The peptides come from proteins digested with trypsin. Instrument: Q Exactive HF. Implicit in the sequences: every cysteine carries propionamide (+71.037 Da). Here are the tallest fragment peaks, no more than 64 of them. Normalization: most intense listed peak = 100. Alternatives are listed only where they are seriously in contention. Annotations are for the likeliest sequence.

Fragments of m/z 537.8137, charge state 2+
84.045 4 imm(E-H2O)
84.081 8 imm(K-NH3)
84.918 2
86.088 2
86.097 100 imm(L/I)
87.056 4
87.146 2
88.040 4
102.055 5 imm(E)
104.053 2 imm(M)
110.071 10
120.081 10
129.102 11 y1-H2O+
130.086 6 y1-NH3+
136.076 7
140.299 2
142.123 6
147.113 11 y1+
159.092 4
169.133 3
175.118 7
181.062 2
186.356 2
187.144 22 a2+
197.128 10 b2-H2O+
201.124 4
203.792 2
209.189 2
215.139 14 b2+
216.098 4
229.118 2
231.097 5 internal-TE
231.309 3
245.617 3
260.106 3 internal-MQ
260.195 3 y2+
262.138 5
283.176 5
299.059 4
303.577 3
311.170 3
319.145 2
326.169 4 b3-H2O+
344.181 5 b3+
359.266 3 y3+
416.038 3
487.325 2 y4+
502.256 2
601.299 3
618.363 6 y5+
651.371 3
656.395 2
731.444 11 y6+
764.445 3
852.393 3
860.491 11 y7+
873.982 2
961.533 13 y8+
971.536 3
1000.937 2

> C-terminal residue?
Lysine (K).

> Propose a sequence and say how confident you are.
{"ITELMQVLK": 0.99}

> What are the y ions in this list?
y1, y2, y3, y4, y5, y6, y7 and y8.

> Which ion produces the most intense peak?
The peak at m/z 86.097 is imm(L/I): the immonium ion of leucine or isoleucine.

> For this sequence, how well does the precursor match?
The theoretical m/z is 537.8150, which gives an error of -2.4 ppm.